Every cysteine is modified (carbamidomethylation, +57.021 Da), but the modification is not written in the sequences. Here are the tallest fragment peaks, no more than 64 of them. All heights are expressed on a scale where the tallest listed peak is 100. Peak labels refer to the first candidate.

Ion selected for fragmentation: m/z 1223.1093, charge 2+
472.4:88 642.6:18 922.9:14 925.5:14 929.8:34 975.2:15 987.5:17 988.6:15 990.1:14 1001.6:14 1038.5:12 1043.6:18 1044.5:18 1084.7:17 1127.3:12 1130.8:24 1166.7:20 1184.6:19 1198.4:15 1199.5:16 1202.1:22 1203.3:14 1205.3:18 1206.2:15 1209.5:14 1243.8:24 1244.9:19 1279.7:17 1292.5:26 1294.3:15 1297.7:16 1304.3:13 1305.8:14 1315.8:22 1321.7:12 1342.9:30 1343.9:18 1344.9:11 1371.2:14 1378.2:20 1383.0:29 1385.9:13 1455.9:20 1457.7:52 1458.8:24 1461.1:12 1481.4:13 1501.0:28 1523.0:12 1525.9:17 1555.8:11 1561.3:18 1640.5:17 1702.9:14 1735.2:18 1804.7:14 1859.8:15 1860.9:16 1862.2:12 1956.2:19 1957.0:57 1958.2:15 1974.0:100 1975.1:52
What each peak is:
y4	472.4
y6	642.6
y8	929.8
y9	1043.6
y10	1130.8
b11-H2O	1184.6
y11	1243.8
y11 isotope	1244.9
b12-H2O	1297.7
b12	1315.8
y12	1342.9
y12 isotope	1343.9
y14-NH3	1525.9
b15	1702.9
b18-NH3	1957.0
b18	1974.0
b18 isotope	1975.1
Proposed sequence: ESVTEDEIAEVISNWTGIPLSR
Estimated probability: 90%
Theoretical neutral mass: 2444.2071 Da
Precursor mass error: -1.2 ppm
Share of listed intensity explained: 42%
Backbone bonds with an ion: 8 of 21
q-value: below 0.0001
Protein's organism: Eubacterium limosum
Neutral mass: 2444.204 Da
Order taken from the database: E1-E10, G17-I18, P19-R22

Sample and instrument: The sample was sourced from Eubacterium limosum. The sample: strain: ATCC 8486; material: cells; medium: defined medium with 50 mM proline betaine; treatment: growth substrate proline betaine. The protease here was trypsin. The peptides were measured on Orbitrap Fusion. The fragment scans are low resolution (about ±0.5 m/z).